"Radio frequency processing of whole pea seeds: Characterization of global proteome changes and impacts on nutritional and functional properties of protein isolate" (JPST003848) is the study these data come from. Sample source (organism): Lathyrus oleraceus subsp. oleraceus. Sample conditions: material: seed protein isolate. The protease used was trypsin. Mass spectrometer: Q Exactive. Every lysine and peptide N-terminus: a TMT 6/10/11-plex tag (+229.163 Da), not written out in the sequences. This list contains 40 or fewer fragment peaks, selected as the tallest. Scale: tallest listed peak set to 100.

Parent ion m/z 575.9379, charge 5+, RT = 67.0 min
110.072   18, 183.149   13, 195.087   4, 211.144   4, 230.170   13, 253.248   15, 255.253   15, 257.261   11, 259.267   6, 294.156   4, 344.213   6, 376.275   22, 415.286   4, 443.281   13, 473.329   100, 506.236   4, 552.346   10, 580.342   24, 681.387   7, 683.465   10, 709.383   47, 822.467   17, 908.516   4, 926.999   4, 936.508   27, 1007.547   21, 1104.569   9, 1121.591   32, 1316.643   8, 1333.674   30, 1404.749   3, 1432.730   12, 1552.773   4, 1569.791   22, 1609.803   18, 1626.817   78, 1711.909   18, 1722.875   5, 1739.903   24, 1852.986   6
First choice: NVHELNANPDVHGILVQLPLPK
Match confidence: 99%
Molecular formula: C125[13C]8H217N33[15N]2O35
Theoretical neutral mass: 2874.6485 Da
Explained intensity: 93%
Precursor neutral mass: 2874.653 Da
Order not shown by the fragments: P9-D10, V16-L18, P19-L20
Annotation: 110.072 is imm. H; 183.149 is int. LP-CO; 195.087 is int. HG; 211.144 is int. LP; 230.170 is whole tag; 294.156 is int. VHG; 344.213 is b1+; 376.275 is y1+; 415.286 is a2+; 443.281 is b2+; 473.329 is y2+; 506.236 is int. PDVHG; 552.346 is a3+; 580.342 is b3+; 681.387 is a4+; 683.465 is y4+; 709.383 is b4+; 822.467 is b5+; 908.516 is a6+; 926.999 is b15++; 936.508 is b6+; 1007.547 is b7+; 1104.569 is b8-NH3+; 1121.591 is b8+; 1316.643 is b10-NH3+; 1333.674 is b10+; 1404.749 is a11+; 1432.730 is b11+; 1552.773 is b12-NH3+; 1569.791 is b12+; 1609.803 is b13-NH3+; 1626.817 is b13+; 1711.909 is a14+; 1722.875 is b14-NH3+; 1739.903 is b14+; 1852.986 is b15+